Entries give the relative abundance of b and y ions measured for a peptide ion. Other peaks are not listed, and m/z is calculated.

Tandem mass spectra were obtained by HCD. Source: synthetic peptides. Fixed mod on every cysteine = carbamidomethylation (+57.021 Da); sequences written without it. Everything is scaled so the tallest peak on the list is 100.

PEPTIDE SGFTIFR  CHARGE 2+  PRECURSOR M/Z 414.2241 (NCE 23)
145.06 16 b2+
175.12 13 y1+
268.66 1 y4++
292.13 13 b3+
322.19 19 y2+
342.20 25 y5++
393.18 6 b4+
435.27 39 y3+
536.32 100 y4+
683.39 33 y5+
740.41 19 y6+

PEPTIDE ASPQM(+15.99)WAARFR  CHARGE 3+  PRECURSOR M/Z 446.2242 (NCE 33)
159.08 59 b2+
175.12 56 y1+
275.17 3 y4++
310.68 12 y5++
322.19 9 y2+
403.72 28 y6++
477.24 56 y7++
541.27 97 y8++
589.80 100 y9++
633.31 3 y10++
806.44 6 y6+

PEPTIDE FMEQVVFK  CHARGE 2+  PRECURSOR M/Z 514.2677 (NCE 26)
147.11 7 y1+
279.12 19 b2+
294.18 13 y2+
393.25 8 y3+
408.16 4 b3+
440.73 7 y7++
492.32 6 y4+
536.22 2 b4+
620.38 14 y5+
635.29 3 b5+
734.35 3 b6+
749.42 100 y6+
880.46 32 y7+

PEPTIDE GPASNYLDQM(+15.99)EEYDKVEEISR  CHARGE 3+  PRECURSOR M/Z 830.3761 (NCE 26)
155.08 54 b2+
175.12 5 y1+
226.12 41 b3+
262.15 5 y2+
313.15 24 b4+
375.24 8 y3+
427.19 11 b5+
430.75 11 y7++
488.26 3 y8++
504.28 11 y4+
569.79 8 y9++
590.26 8 b6+
633.32 22 y5+
634.31 11 y10++
698.83 8 y11++
703.34 8 b7+
732.39 19 y6+
772.35 11 y12++
818.37 11 b8+
836.38 30 y13++
860.48 11 y7+
893.89 86 y14++
950.44 100 y15++
975.51 8 y8+
1031.97 86 y16++
1088.99 54 y17++
1132.50 81 y18++
1138.57 11 y9+
1168.02 46 y19++
1267.62 5 y10+
1396.66 5 y11+

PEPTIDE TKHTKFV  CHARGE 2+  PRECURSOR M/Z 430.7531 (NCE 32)
118.09 35 y1+
230.15 100 b2+
265.15 53 y2+
298.68 8 b5++
316.18 57 y5++
367.21 53 b3+
372.21 40 b6++
380.23 12 y6++
393.25 46 y3+
468.26 19 b4+
494.30 30 y4+
596.35 21 b5+
631.36 99 y5+
743.42 12 b6+
759.45 5 y6+

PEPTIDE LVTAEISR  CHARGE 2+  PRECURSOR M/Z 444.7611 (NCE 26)
175.12 1 y1+
213.16 19 b2+
262.15 2 y2+
314.21 2 b3+
338.68 3 y6++
375.24 5 y3+
504.28 12 y4+
575.31 13 y5+
676.36 100 y6+
775.43 6 y7+

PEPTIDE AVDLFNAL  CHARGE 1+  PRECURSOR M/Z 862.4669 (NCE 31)
171.11 12 b2+
203.14 4 y2+
286.14 100 b3+
317.18 7 y3+
399.22 29 b4+
464.25 5 y4+
546.29 10 b5+
660.34 5 b6+
731.37 17 b7+

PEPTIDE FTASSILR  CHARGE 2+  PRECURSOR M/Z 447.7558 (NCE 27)
175.12 4 y1+
249.12 21 b2+
288.20 2 y2+
374.22 1 y7++
401.29 3 y3+
488.32 10 y4+
575.35 31 y5+
646.39 100 y6+
747.44 30 y7+

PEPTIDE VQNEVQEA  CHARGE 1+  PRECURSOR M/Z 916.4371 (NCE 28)
228.13 43 b2+
342.18 23 b3+
347.16 19 y3+
471.22 100 b4+
570.29 44 b5+
698.35 13 b6+
827.39 22 b7+

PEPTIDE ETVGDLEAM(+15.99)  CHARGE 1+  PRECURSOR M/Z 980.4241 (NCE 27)
166.05 37 y1+
231.10 10 b2+
237.09 100 y2+
330.17 6 b3+
366.13 36 y3+
387.19 15 b4+
479.22 49 y4+
502.21 45 b5+
594.24 9 y5+
615.30 49 b6+
651.27 39 y6+
744.34 51 b7+
750.33 30 y7+
815.38 27 b8+
851.38 3 y8+

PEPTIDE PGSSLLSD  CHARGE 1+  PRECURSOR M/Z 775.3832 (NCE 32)
155.08 23 b2+
221.08 5 y2+
242.11 57 b3+
329.15 59 b4+
334.16 8 y3+
442.23 100 b5+
555.31 40 b6+
642.35 13 b7+

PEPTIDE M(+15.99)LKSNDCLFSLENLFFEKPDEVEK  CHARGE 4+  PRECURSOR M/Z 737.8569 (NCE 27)
147.11 8 y1+
261.13 4 b2+
276.16 7 y2+
353.17 4 b6++
375.22 3 y3+
389.22 2 b3+
433.18 27 b7++
489.72 15 b8++
504.27 4 y4+
560.78 4 y9++
563.26 5 b9++
579.63 2 y14+++
590.30 3 b5+
606.77 5 b10++
634.31 7 y10++
657.66 11 y16+++
690.86 3 y11++
705.32 14 b6+
716.35 20 y6+
747.88 15 y12++
812.40 44 y13++
841.40 2 b14++
844.44 9 y7+
865.35 38 b7+
868.94 40 y14++
896.77 3 y22+++
912.46 100 y15++
973.48 7 y8+
978.44 29 b8+
985.99 86 y16++
988.47 1 b16++
1042.53 9 y17++
1120.55 14 y9+
1122.55 5 y18++
1125.51 2 b9+
1267.62 11 y10+
1380.70 2 y11+
1494.75 2 y12+

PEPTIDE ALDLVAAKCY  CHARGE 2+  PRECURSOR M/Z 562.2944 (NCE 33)
182.08 38 y1+
185.13 39 b2+
300.16 100 b3+
342.11 37 y2+
413.24 18 b4+
470.21 31 y3+
512.31 5 b5+
541.24 28 y4+
612.28 55 y5+
711.35 36 y6+
824.43 9 y7+
939.46 28 y8+
942.51 5 b9+